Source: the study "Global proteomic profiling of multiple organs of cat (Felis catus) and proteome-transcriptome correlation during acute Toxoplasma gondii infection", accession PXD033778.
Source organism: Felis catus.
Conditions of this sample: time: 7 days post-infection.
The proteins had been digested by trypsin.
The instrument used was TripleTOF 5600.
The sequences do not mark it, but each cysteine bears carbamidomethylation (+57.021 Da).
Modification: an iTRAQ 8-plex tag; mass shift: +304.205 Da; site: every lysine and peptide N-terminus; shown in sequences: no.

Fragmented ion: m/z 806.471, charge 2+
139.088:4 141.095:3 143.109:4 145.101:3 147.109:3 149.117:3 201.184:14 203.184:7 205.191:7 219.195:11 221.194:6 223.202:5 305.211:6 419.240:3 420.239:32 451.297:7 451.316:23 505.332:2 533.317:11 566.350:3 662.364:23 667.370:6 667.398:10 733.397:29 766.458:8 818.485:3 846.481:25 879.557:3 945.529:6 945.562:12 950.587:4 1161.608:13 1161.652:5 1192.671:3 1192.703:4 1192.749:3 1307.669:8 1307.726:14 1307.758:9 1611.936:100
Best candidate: DLEALVTDK
Assignment confidence: 0.99
Other candidates: none found
Mods: only the fixed ones; Formula: C57[13C]14H122N16[15N]2O23; Monoisotopic mass: 1610.9341 Da; Protein match: Phosphoglucomutase 5 (PGM5, A0ABI7ZEQ0); Neutral mass: 1610.927 Da
Fragment annotation: 1611.936 parent, 420.239 b_1, 733.397 b_4, 846.481 b_5, 451.316 y_1, 662.364 b_3, 945.562 b_6, 533.317 b_2, 667.398 y_3, 766.458 y_4, 305.211 intact tag, 1161.652 b_8, 1192.703 y_8, 950.587 y_6, 566.350 y_2, 879.557 y_5, 818.485 a_5, 505.332 a_2